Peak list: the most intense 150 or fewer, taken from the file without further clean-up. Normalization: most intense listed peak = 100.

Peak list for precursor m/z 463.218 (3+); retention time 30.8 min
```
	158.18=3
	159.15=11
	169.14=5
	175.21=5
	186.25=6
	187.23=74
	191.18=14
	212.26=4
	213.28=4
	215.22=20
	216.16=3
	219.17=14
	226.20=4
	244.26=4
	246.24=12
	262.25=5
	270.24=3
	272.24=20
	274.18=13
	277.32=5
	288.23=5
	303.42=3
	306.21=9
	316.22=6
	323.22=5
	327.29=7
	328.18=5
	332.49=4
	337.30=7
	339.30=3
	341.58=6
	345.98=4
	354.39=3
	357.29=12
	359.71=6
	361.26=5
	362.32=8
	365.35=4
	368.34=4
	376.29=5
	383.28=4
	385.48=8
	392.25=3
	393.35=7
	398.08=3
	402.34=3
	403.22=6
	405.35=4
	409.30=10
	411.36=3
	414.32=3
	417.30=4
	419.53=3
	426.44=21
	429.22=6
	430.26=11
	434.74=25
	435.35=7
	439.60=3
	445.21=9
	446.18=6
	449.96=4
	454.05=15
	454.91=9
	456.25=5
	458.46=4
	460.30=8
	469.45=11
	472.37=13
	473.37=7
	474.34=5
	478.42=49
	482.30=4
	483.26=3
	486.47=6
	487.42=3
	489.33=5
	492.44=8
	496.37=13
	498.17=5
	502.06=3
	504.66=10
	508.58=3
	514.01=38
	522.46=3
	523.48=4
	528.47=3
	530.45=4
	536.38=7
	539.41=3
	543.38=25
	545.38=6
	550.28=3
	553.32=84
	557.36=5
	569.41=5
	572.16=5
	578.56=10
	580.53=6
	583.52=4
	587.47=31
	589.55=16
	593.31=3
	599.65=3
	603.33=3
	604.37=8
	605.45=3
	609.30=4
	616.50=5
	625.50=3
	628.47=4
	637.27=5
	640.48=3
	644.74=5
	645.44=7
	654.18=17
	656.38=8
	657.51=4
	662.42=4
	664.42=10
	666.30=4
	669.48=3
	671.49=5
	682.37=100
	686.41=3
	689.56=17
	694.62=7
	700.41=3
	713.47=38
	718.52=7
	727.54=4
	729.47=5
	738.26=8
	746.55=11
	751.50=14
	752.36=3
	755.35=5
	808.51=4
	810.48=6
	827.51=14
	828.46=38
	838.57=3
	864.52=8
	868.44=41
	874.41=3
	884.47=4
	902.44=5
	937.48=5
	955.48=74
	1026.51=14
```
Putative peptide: DVFASWEGSHPR, probability 99%
Mods: none; Calculated mass: 1386.6317 Da; Matched intensity: 41%; Bonds covered: 10 of 11; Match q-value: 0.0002; Neutral mass: 1386.632 Da; Stretches of unproven order: D1-V2
Interpreted peaks:
159.15,Imm-W
175.21,y(1)
187.23,a(2)
215.22,b(2)
272.24,y(2)
409.30,y(3)
434.74,y(7)++
469.45,y(8)-H2O++
478.42,y(8)++
496.37,y(4)
514.01,y(9)++
553.32,y(5)
587.47,y(10)++
682.37,y(6)
868.44,y(7)
955.48,y(8)
1026.51,y(9)

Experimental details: The sample: run type: fraction series; organism: Candidatus Nanohaloarchaeum antarcticus with Halorubrum lacusprofundi (enrichment co-culture); material: cells (whole cell protein extract); extract: SDS-PAGE gel slice, in-gel trypsin digest; fraction: gel slice below 52 kDa. The peptides result from digestion with trypsin. MS instrument: Orbitrap Fusion Lumos. Fragments were measured at unit resolution, so match them within 0.5 m/z.